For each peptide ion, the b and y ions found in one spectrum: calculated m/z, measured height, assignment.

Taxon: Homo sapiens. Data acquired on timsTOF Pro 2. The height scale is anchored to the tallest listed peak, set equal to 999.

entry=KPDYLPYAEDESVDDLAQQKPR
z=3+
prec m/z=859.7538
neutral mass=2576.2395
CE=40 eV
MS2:
750.868 / 999 y13(2+);
617.329 / 846 b5;
1070.559 / 846 y9;
727.421 / 710 y6;
1408.627 / 587 b12;
1256.659 / 459 y11;
840.505 / 417 y7;
1169.627 / 327 y10;
272.172 / 187 y2;
948.483 / 145 b8;
980.966 / 128 y17(2+)

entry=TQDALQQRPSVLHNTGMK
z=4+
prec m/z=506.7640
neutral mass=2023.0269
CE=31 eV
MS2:
550.265 / 999 y5;
684.364 / 870 y12(2+);
400.708 / 759 y7(2+);
687.324 / 749 y6;
436.222 / 703 y4;
345.140 / 699 b3;
897.968 / 680 y16(2+);
748.394 / 652 y13(2+);
845.437 / 587 b15(2+);
804.936 / 583 y14(2+);
416.178 / 559 b4;
899.477 / 518 y8;
800.408 / 504 y7;
840.454 / 444 y15(2+);
986.509 / 305 y9;
620.335 / 296 y11(2+);
1083.562 / 204 y10

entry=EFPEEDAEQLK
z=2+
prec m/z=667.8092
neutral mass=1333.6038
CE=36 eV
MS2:
703.362 / 999 y6;
277.118 / 904 b2;
1058.500 / 878 y9;
388.255 / 840 y3;
517.298 / 777 y4;
374.171 / 735 b3;
832.405 / 513 y7;
961.447 / 513 y8;
588.335 / 344 y5

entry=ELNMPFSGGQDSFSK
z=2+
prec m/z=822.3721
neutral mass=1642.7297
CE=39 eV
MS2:
825.374 / 999 y8;
357.177 / 746 b3;
1059.474 / 588 y10;
711.331 / 559 y6;
732.339 / 516 b6;
912.406 / 476 y9;
488.217 / 451 b4;
583.272 / 382 y5;
1156.527 / 368 y11;
1287.567 / 180 y12

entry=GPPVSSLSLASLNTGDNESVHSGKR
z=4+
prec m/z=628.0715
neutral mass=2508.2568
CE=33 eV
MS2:
700.829 / 999 y13(2+);
770.427 / 744 y7;
936.464 / 638 y18(2+);
800.887 / 617 y15(2+);
564.773 / 548 y10(2+);
385.717 / 531 y7(2+);
757.371 / 498 y14(2+);
899.469 / 486 y8;
252.134 / 442 b3;
643.808 / 436 y12(2+);
593.284 / 415 y11(2+);
351.203 / 394 b4;
892.948 / 388 y17(2+);
438.235 / 385 b5;
1185.561 / 365 y11;
447.267 / 350 y4;
360.235 / 329 y3;
1128.539 / 329 y10;
909.504 / 323 b10;
638.351 / 314 b7;
1513.735 / 279 y14;
1223.663 / 264 b13;
725.383 / 255 b8;
584.326 / 252 y5;
683.395 / 116 y6;
838.467 / 95 b9;
996.536 / 71 b11

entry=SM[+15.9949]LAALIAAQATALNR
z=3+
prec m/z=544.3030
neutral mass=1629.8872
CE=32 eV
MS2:
645.368 / 999 y6;
348.159 / 820 b3;
574.331 / 572 y5;
787.438 / 502 b8;
773.426 / 375 y7;
844.464 / 312 y8;
419.196 / 69 b4

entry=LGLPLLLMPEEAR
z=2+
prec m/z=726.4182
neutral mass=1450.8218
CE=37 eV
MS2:
601.294 / 999 y5;
720.502 / 655 b7;
845.419 / 556 y7;
1168.639 / 536 y10;
607.418 / 483 b6;
958.503 / 483 y8;
1071.587 / 408 y9;
732.334 / 372 y6;
851.542 / 144 b8

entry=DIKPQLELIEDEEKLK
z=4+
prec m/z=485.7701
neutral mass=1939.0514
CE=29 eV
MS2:
623.332 / 999 y10(2+);
761.404 / 785 y6;
469.271 / 768 b8(2+);
582.325 / 689 b5;
824.451 / 676 b7;
502.269 / 672 y8(2+);
695.409 / 633 b6;
646.377 / 619 y5;
792.430 / 545 y13(2+);
454.266 / 528 b4;
1003.531 / 515 y8;
388.292 / 467 y3;
890.447 / 441 y7;
348.208 / 410 b6(2+);
517.334 / 410 y4;
445.727 / 353 y7(2+);
897.480 / 188 b15(2+)

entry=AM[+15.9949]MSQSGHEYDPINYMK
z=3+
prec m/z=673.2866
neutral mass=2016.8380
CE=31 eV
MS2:
765.396 / 999 y6;
900.390 / 828 y15(2+);
834.870 / 671 y14(2+);
488.187 / 667 b9(2+);
441.217 / 606 y3;
350.120 / 585 b3;
973.908 / 553 y16(2+);
727.324 / 542 y12(2+);
791.354 / 542 y13(2+);
278.153 / 524 y2;
655.298 / 482 y10(2+);
709.264 / 475 b7;
555.260 / 442 y4;
569.718 / 407 b10(2+);
1172.529 / 389 y9;
880.423 / 385 y7;
627.232 / 350 b11(2+);
219.080 / 321 b2;
565.211 / 303 b5;
1043.487 / 289 y8;
789.322 / 257 b14(2+);
1453.642 / 235 y12;
846.323 / 182 b8;
683.808 / 54 y11(2+)

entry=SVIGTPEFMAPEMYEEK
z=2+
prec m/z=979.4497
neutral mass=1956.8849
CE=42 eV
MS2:
458.261 / 999 b5;
831.425 / 837 b8;
962.465 / 837 b9;
1500.639 / 811 y12;
925.397 / 785 y7;
1127.475 / 655 y9;
357.213 / 610 b4;
1033.502 / 597 b10;
1390.638 / 558 b13;
996.434 / 545 y8;
699.302 / 175 y5